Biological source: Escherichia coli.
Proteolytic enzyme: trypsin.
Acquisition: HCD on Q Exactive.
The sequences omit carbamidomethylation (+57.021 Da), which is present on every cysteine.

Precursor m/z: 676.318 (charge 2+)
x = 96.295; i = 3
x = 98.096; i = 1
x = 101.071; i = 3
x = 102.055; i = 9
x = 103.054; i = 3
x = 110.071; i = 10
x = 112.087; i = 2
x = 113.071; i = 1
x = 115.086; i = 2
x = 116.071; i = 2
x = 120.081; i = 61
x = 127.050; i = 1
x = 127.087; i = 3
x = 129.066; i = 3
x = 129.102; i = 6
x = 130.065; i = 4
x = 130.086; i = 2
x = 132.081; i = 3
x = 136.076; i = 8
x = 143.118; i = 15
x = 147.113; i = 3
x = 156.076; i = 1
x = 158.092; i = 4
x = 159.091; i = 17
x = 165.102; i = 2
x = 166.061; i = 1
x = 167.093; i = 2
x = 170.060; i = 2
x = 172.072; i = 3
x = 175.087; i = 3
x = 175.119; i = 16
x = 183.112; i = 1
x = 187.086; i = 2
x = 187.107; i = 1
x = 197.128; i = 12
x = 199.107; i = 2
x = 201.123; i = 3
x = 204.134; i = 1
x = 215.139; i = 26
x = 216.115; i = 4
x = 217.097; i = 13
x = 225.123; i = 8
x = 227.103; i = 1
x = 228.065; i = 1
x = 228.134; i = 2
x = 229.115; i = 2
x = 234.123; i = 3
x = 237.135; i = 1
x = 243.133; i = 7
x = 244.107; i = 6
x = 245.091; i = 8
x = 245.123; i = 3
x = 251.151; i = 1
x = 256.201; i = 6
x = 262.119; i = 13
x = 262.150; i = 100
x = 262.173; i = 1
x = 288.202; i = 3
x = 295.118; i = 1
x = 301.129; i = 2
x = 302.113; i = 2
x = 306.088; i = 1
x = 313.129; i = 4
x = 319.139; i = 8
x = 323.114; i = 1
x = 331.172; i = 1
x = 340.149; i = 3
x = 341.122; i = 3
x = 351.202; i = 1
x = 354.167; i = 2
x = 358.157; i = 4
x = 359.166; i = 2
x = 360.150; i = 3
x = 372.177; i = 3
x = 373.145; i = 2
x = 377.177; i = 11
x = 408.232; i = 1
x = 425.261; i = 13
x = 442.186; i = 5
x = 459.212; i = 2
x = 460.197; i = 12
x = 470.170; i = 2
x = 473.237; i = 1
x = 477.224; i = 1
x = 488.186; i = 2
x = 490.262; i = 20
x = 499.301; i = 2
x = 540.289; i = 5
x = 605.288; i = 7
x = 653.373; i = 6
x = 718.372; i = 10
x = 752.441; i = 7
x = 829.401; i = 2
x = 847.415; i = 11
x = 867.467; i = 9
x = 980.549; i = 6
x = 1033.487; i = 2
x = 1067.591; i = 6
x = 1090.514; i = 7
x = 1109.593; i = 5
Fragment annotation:
y1 +R	175.119
y2 +S	262.150
y3 +N[Deamidated]	377.177
y4 +I	490.262
y5 +D	605.288
y6 +L	718.372
y7 +E	847.415
y8 +W	1033.487
y9 +G	1090.514
b2 +FN	262.119
b3 +G	319.139
y1-NH3	158.092
y2-NH3	245.123
y3-H2O	359.166
y3-NH3	360.150
y4-NH3	473.237
y7-H2O	829.401
b2-H2O	244.107
b2-NH3	245.091
b3-H2O	301.129
b3-NH3	302.113
a2	234.123
internal-NG	172.072
internal-EL-CO	215.139
internal-EL-H2O	225.123
internal-EL	243.133
imm. E	102.055
imm. R-NH3	112.087
imm. F	120.081
imm. W	159.091
What it could be:
#1 FNGWELDIN[Deamidated]SR (confident, 99%)
Formula: C60H86N16O20 | Calculated mass: 1350.6204 Da | Explained intensity: 59% | Backbone bonds with an ion: 9 of 10 | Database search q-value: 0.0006 | Protein match: Aerobic respiration control protein ArcA (arcA, P0A9Q3) | Organism: Escherichia coli | Neutral mass: 1350.621 Da | Residues the ladder does not order: F1-N2